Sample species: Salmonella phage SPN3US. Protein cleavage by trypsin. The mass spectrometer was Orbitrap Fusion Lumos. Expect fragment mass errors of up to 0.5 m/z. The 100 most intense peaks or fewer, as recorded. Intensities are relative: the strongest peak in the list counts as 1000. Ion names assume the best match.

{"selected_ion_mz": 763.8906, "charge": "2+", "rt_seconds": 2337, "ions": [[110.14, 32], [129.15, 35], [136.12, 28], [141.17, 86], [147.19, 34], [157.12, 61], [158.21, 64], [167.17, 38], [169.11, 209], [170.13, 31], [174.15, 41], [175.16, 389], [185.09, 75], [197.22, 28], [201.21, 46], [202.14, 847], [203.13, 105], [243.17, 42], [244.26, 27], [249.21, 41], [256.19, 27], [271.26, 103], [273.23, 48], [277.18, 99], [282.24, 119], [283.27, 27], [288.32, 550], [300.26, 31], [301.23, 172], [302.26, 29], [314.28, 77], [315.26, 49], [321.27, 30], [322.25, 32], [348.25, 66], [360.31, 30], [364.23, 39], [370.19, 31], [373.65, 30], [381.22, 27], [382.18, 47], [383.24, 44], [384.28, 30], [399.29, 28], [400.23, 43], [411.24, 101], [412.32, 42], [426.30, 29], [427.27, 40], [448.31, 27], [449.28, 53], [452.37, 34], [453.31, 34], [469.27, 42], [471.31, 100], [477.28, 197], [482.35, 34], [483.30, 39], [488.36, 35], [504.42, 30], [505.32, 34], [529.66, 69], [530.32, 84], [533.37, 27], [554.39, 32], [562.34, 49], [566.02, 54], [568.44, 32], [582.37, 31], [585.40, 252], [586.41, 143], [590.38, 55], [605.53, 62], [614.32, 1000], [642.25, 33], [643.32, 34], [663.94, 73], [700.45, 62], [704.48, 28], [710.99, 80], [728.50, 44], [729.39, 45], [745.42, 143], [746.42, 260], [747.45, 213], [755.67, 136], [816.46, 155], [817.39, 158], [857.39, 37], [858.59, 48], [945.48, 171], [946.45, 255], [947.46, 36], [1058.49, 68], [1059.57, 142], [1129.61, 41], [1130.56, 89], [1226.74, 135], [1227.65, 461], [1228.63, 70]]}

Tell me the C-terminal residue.
R, that is, arginine.

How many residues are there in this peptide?
13 residues long.

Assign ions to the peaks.
y(1) 175.16, y(2) 360.31, y(3) 488.36, y(4) 585.40, y(5) 745.42, y(6) 816.46, y(7) 945.48, y(8) 1058.49, y(9) 1129.61, y(10) 1226.74, y(10)++ 614.32, b(2) 202.14, b(3) 301.23, b(5) 469.27, b(6) 582.37, y(1)-H2O 157.12, y(1)-NH3 158.21, y(3)-NH3 471.31, y(4)-NH3 568.44, b(2)-NH3 185.09, b(4)-NH3 381.22, a(2) 174.15, a(3) 273.23, a(4) 370.19, a(6) 554.39

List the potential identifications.
1. SNVPALEAC[+57.0215]PQK[+57.0215]R [fairly confident]

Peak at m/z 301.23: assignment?
m/z 301.23 is labelled b(3), which refers to the first 3 residues (SNV), charge 1+.